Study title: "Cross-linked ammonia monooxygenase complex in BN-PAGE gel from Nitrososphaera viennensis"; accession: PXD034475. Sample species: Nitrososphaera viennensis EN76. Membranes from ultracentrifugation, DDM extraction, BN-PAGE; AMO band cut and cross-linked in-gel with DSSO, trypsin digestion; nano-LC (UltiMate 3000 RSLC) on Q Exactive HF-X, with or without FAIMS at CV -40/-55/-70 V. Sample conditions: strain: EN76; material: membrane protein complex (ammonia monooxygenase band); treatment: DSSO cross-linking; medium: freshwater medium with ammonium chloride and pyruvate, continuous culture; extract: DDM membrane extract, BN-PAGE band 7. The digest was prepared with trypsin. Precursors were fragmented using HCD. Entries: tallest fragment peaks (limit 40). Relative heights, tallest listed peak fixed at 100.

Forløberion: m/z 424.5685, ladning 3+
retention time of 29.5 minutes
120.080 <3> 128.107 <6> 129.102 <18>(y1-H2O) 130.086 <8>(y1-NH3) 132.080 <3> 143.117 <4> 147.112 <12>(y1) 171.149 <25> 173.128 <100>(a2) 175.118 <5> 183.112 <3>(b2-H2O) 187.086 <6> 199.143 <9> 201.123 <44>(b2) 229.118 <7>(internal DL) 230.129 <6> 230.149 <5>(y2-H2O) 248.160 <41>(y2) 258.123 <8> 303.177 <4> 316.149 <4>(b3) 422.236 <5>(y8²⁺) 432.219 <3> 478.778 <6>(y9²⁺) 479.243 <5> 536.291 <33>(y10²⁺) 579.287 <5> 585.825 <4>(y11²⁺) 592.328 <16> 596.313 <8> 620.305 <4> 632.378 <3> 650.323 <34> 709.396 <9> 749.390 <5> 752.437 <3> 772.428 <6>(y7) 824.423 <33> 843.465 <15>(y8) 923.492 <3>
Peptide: TVDLAGRPVDTK [0.99]
Modifications: none; Molecular formula: C54H94N16O19; Monoisotopic mass: 1270.6881 Da; Precursor error: -3.5 ppm; Intensity explained: 60%; Backbone bonds with an ion: 7 of 11; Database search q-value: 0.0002; Taxon: Nitrososphaera viennensis; Neutral mass: 1270.684 Da